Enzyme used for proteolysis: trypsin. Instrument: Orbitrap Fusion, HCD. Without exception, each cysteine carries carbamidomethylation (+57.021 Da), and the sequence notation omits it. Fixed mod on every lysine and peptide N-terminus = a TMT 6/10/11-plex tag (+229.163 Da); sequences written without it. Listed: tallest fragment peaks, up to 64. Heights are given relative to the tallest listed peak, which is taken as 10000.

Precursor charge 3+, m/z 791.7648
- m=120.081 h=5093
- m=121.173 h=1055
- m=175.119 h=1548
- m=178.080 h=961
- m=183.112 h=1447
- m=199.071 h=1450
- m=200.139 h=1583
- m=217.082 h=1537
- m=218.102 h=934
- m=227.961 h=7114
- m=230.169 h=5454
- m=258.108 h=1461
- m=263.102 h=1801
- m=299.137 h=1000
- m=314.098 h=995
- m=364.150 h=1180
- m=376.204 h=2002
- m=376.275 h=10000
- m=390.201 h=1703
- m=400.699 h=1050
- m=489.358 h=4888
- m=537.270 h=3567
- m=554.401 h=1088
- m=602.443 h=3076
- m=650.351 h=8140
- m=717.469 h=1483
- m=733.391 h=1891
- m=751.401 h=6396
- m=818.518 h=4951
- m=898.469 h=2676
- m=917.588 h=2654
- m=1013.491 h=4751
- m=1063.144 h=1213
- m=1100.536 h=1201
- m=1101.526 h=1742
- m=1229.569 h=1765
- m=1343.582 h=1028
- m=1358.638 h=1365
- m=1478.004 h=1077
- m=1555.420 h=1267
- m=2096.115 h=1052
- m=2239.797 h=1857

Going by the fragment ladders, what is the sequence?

The precursor at m/z 791.7648, charge 3+, has a neutral mass of 2372.273 Da.

Beginning at water plus a proton (19.018), read the y ions from the C-terminus:
y1 376.275: +357.257 = K(+229.16)
y2 489.358: +113.083 = L/I
y3 602.443: +113.085 = L/I
y4 717.469: +115.026 = D
y5 818.518: +101.049 = T
y6 917.588: +99.070 = V
What remains between the final y ion and the whole peptide (MH+)? 1455.69 = an unread stretch

b series, N-terminal end first, starting from the mass of a proton (1.007):
b1 390.201: +389.194 = C(+57.02) with the terminal +229.16
b2 537.270: +147.069 = F
b3 650.351: +113.081 = L/I
b4 751.401: +101.050 = T
b5 898.469: +147.068 = F
b6 1013.491: +115.022 = D
b7 1100.536: +87.045 = S
b8 1229.569: +129.033 = E

Across the two ladders, b 1229.569 to the complement of y 917.588: 227.13 = possibly A + R, or L/I + N, or Q + V

The steps fix CFLTFDSE[227.13]VTDLLK, where a mass stands for residues that they leave open. Mass does not tell L from I, so L stands for either.

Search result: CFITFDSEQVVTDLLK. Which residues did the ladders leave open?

- QV: calculated 227.127, observed 227.13
The peptide's calculated mass is 2372.270 Da.

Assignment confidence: almost certain, 99%
Explained peaks:
ion	m/z
Imm-F	120.081
internal SE-H2O	199.071
internal SE	217.082
whole tag	230.169
internal EQ	258.108
internal FD	263.102
internal TFD	364.150
y1	376.275
b1	390.201
y2	489.358
b2	537.270
y3	602.443
b3	650.351
y4	717.469
b4-H2O	733.391
b4	751.401
y5	818.518
b5	898.469
y6	917.588
b6	1013.491
b7	1100.536
b8	1229.569